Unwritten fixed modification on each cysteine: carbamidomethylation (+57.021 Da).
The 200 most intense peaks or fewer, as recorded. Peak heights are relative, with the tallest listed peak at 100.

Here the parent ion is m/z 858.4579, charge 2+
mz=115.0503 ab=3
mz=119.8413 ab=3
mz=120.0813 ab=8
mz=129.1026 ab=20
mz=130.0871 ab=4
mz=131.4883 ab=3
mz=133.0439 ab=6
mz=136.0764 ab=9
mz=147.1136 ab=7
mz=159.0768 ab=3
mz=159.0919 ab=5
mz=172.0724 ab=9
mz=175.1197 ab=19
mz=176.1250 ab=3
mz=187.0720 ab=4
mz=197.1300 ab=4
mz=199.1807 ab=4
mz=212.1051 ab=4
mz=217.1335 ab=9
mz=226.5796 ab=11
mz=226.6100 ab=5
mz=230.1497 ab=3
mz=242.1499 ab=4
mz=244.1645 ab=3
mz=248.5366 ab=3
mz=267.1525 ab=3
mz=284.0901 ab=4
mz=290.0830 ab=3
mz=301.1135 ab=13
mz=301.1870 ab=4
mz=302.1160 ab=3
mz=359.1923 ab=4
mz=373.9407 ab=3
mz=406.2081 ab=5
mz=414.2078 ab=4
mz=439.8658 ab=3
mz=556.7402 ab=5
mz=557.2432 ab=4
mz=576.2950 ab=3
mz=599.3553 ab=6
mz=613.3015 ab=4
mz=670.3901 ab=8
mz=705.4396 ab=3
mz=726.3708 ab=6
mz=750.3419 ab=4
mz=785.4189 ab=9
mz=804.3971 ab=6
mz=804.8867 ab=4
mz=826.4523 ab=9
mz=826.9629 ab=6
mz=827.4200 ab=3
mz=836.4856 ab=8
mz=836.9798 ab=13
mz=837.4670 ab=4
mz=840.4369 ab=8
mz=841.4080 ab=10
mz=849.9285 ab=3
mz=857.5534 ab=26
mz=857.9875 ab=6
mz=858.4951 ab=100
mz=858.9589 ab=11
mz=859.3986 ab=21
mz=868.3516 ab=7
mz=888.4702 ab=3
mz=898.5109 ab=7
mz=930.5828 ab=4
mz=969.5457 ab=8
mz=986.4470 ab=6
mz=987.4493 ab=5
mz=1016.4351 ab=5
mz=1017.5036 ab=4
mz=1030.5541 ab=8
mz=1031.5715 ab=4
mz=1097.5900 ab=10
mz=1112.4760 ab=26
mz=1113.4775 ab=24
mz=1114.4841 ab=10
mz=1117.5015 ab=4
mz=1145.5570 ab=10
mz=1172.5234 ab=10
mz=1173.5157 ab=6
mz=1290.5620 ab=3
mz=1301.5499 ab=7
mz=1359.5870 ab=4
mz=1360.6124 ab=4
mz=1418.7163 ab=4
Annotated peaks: 175.1197: y1, 599.3553: y5, 670.3901: y6, 785.4189: y7, 898.5109: y8, 969.5457: y9, 1097.5900: y10, 230.1497: b2, 359.1923: b3, 826.4523: prec-CH4SO++, 849.9285: prec-NH3++, 176.1250: y1 isotope
Suggested sequence: TKEM(ox)IQAIDAPDIVR
Reliability: 0.99
Not ruled out: -
Modifications: oxidation on M4 | Elemental formula: C73H126N20O25S | Mass error: +5.2 ppm | Share of listed intensity explained: 13% | Bonds covered: 9 of 14 | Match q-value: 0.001 | Residues the ladder does not order: T1-K2, M4-I5, P11-V14

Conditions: The origin of the sample is Arabidopsis thaliana. Thylakoid proteins reduced (TCEP), alkylated (iodoacetamide), trypsin in-solution digest, C18 desalting; nano-LC (Ultimate 3000, PepMap C18) on Orbitrap Exploris 240 with a long acetonitrile gradient; 15N metabolic labelling for turnover. Sample details: strain: Col-0; genotype: wild type; treatment: 15N metabolic labelling. Protein cleavage by trypsin. Fragmentation was carried out by HCD, with Orbitrap Exploris 240 as the instrument.